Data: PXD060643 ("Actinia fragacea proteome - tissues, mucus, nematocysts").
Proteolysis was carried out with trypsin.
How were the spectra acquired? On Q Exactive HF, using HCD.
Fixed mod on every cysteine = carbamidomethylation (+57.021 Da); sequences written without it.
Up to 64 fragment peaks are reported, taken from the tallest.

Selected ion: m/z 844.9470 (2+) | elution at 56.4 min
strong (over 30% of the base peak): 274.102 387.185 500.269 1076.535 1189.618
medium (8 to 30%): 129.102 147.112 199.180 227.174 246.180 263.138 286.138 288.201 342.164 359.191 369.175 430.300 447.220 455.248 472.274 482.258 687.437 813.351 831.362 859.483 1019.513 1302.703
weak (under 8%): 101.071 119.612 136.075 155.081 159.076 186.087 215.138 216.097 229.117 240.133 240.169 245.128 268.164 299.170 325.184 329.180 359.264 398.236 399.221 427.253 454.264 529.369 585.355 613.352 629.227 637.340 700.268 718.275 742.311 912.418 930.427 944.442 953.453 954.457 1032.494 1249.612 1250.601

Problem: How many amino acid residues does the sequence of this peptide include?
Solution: Peptide length = 17 residues.

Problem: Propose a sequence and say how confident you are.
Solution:
  TGDLLIGCGN[+0.9840]GTVAIVK: 0.98

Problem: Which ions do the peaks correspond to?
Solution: 129.102 [y1-H2O], 147.112 [y1], 159.076 [b2], 199.180 [internal LL-CO], 227.174 [internal LL], 229.117 [internal DL], 246.180 [y2], 274.102 [b3], 286.138 [internal GDL], 329.180 [internal GTVA], 359.191 [a4], 359.264 [y3], 369.175 [b4-H2O], 387.185 [b4], 399.221 [internal GDLL], 430.300 [y4], 472.274 [a5], 482.258 [b5-H2O], 500.269 [b5], 529.369 [y5], 585.355 [a6], 613.352 [b6], 687.437 [y7], 859.483 [y9], 1019.513 [y10], 1076.535 [y11], 1189.618 [y12], 1302.703 [y13]

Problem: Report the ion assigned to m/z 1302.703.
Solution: The peak at m/z 1302.703 belongs to y13, i.e. the last 13 residues (LIGCGNGTVAIVK), charge 1+.

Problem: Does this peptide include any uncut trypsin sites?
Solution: None were missed.

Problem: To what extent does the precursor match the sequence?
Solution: Calculated m/z 844.9480 implies an error of -1.2 ppm.